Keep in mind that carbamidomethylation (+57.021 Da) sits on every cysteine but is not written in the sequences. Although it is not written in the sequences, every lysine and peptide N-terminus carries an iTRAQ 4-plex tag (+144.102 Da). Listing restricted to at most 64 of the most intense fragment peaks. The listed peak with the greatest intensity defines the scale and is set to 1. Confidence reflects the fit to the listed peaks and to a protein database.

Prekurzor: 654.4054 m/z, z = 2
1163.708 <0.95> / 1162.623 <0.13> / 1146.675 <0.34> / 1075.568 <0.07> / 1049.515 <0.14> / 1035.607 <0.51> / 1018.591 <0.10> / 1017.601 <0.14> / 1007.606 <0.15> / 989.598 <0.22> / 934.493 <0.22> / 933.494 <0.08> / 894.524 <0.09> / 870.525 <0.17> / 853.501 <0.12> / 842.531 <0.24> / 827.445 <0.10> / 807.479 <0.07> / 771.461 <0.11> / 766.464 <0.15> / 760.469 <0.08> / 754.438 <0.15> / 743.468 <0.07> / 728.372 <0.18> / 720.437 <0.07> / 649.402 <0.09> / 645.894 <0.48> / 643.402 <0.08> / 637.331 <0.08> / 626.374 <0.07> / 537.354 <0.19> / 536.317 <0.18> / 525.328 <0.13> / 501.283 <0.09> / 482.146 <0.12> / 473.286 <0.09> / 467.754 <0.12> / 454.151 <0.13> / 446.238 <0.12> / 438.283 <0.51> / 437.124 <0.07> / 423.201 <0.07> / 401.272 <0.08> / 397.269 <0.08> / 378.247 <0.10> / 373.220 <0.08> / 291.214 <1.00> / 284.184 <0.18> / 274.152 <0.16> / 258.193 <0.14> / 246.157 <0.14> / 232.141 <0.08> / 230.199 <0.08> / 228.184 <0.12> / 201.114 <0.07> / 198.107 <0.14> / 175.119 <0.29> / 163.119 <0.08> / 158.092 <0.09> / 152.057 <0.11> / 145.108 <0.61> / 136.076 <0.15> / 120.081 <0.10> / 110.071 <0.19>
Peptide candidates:
  RLQTQVFK | 99%
Modified residues: only the fixed ones; Share of listed intensity explained: 43%; Bonds covered: 7 of 7; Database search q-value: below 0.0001; Taxon: Mus musculus; Measured neutral mass: 1306.796 Da; Order not fixed by the main ion series: none
Peak identities: 291.21 y1 | 438.28 y2 | 537.35 y3 | 766.46 y5 | 894.52 y6 | 1007.61 y7 | 643.40 b4 | 771.46 b5 | 870.53 b6 | 1017.60 b7 | 989.60 y7-H2O | 397.27 b2-NH3 | 525.33 b3-NH3 | 626.37 b4-NH3 | 754.44 b5-NH3 | 853.50 b6-NH3 | 743.47 a5 | 842.53 a6 | 645.89 precursor-NH3²⁺ | 120.08 imm(F) | 145.11 cleaved tag

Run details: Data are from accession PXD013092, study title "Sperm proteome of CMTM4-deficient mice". organism=Mus musculus. Sample conditions: material: sperm; itraq mix: Cmtm4 knockout and wild type. Cleavage enzyme: trypsin. The peptides were measured on Q Exactive.